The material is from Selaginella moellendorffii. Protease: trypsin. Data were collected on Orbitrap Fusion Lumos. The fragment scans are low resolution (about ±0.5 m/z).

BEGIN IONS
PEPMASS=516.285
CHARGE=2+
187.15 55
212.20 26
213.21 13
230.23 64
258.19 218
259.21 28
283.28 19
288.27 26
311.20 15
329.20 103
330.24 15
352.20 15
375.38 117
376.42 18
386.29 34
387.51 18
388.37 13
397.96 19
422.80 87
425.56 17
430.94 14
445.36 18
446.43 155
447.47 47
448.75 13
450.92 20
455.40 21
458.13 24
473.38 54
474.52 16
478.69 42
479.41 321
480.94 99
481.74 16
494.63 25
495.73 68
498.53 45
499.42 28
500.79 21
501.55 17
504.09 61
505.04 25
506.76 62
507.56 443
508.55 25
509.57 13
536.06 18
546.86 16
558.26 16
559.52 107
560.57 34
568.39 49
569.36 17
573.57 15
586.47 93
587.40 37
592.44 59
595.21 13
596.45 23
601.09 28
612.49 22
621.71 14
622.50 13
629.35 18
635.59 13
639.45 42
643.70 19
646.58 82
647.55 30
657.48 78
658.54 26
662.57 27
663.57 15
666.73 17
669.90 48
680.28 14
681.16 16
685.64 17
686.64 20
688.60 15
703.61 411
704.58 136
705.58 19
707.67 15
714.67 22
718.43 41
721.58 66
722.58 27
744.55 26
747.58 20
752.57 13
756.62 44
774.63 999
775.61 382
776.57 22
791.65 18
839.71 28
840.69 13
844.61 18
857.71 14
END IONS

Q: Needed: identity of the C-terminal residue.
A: Residue: arginine (R).

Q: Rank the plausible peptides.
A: AWAGSLASIR
Match confidence: 0.99

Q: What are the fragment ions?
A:
y2 288.27
y3 375.38
y4 446.43
y5 559.52
y6 646.58
y7 703.61
y8 774.63
y9²⁺ 480.94
b2 258.19
b3 329.20
b4 386.29
b5 473.38
b6 586.47
b7 657.48
b8 744.55
y8-H2O 756.62
b5-H2O 455.40
b6-H2O 568.39
b7-H2O 639.45
a2 230.23
parent-H2O²⁺ 507.56
y3 iso1 376.42
y4 iso1 447.47
b5 iso1 474.52
y5 iso1 560.57
b6-H2O iso1 569.36
b6 iso1 587.40
y6 iso1 647.55
b7 iso1 658.54
y7 iso1 704.58
y8 iso1 775.61

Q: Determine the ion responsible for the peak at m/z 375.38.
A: The m/z 375.38 peak is y3, meaning the last 3 residues (SIR), charge 1+.

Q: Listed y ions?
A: y2, y3, y4, y5, y6, y7, y8 and y9.

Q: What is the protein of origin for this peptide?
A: Sigma 54 modulation/S30EA ribosomal protein C-terminal domain-containing protein (SELMODRAFT_175159, D8RXJ5), residues 46 to 55; it is shared, with other genes numbering 1.